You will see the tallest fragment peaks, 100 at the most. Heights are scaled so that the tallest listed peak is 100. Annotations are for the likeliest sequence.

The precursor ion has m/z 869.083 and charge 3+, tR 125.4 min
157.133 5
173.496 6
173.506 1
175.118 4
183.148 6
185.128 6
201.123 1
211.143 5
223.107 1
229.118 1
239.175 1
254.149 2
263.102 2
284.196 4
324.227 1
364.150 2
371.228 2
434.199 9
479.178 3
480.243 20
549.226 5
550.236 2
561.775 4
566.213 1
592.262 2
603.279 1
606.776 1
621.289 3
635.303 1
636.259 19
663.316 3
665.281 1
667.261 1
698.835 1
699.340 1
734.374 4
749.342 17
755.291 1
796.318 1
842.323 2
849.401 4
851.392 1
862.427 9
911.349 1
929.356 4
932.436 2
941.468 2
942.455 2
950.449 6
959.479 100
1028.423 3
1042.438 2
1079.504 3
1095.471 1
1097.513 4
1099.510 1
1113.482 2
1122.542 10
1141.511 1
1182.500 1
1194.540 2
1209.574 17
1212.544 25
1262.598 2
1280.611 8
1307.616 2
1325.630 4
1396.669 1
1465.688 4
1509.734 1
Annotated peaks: {"y1+ +R": 175.118, "y4+ +SGD": 434.199, "y5+ +D": 549.226, "y6+ +S": 636.259, "y7+ +I": 749.342, "y8+ +L": 862.427, "y9+ +P": 959.479, "y9++": 480.243, "y10+ +Y": 1122.542, "y10++": 561.775, "y11+ +S": 1209.574, "y12+ +A": 1280.611, "b2+ +AL": 185.128, "b3+ +V": 284.196, "b4+ +S": 371.228, "b6+ +SM[Dioxidation]": 621.289, "b7+ +L": 734.374, "b8+ +D": 849.401, "b9+ +T": 950.449, "b10+ +F": 1097.513, "b11+ +D": 1212.544, "b12+ +I": 1325.630, "b13+ +A": 1396.669, "y9-H2O+": 941.468, "y9-NH3+": 942.455, "y12-H2O+": 1262.598, "b6-H2O+": 603.279, "b9-H2O+": 932.436, "b10-H2O+": 1079.504, "b11-H2O+": 1194.540, "b12-H2O+": 1307.616, "b14-H2O+": 1465.688, "a2+": 157.133, "internal PL-CO": 183.148, "internal IS": 201.123, "internal PL": 211.143, "internal LD": 229.118, "internal FD": 263.102, "internal PLI": 324.227, "internal DTF": 364.150, "internal SM[Dioxidation]LD": 479.178}
Proposed peptides:
* ALVSSM[Dioxidation]LDTFDIASYPLISDSGDR | 90%
Molecular formula: C112H177N27O42S
Calculated mass: 2604.2265 Da
Bonds covered: 19 of 23
Measured neutral mass: 2604.227 Da
Residues whose order the peaks leave open: A1-L2, S5-M6, S21-D23

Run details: The analysed material came from Sus scrofa. Sample details: material: small intestinal submucosa; treatment: decellularized (commercial). The protein sample was treated with trypsin for digestion. The instrument was Orbitrap Fusion.